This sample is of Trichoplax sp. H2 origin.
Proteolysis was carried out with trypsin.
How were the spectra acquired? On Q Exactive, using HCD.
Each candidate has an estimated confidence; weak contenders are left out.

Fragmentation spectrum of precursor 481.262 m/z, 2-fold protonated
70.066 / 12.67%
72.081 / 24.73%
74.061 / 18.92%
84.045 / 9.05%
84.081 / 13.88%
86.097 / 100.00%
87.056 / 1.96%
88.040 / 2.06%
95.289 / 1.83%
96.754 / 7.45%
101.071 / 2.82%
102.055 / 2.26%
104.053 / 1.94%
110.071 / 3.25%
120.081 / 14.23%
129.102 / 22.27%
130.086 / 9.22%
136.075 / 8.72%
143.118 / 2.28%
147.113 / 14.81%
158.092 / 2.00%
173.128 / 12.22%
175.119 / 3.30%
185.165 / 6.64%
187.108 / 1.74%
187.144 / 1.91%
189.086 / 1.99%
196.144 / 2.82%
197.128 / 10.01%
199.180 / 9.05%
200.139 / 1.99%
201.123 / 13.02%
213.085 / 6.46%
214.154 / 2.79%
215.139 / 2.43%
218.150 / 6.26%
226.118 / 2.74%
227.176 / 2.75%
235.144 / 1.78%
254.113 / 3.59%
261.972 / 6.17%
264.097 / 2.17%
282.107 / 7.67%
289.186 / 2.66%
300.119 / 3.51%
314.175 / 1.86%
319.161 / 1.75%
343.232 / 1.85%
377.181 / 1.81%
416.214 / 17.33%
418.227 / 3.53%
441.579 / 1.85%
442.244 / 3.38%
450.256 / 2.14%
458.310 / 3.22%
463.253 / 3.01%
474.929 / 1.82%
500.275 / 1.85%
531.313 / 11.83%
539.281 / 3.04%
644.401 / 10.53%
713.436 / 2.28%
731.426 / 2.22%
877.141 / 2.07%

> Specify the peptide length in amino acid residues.
The peptide has 9 residues.

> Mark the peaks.
147.113 [y1], 218.150 [y2], 289.186 [y3], 418.227 [y4], 531.313 [y5], 644.401 [y6], 731.426 [y7], 129.102 [y1-H2O], 130.086 [y1-NH3], 200.139 [y2-H2O], 201.123 [y2-NH3], 213.085 [b2-H2O], 300.119 [b3-H2O], 102.055 [a1], 74.061 [imm. T], 84.045 [imm. E-H2O], 84.081 [imm. K-NH3], 86.097 [imm. L/I]

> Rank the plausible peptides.
[Acetyl]-STSLIEAAK, probability 99%

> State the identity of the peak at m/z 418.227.
At m/z 418.227: y4, corresponding to the last 4 residues (EAAK), charge 1+.

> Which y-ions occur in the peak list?
y1, y2, y3, y4, y5, y6 and y7.

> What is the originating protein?
ribose-5-phosphate isomerase (TRIADDRAFT_58573, B3S327, Trichoplax adhaerens), residues 2 to 10.

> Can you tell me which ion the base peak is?
m/z 86.097: imm. L/I, the immonium ion of leucine or isoleucine.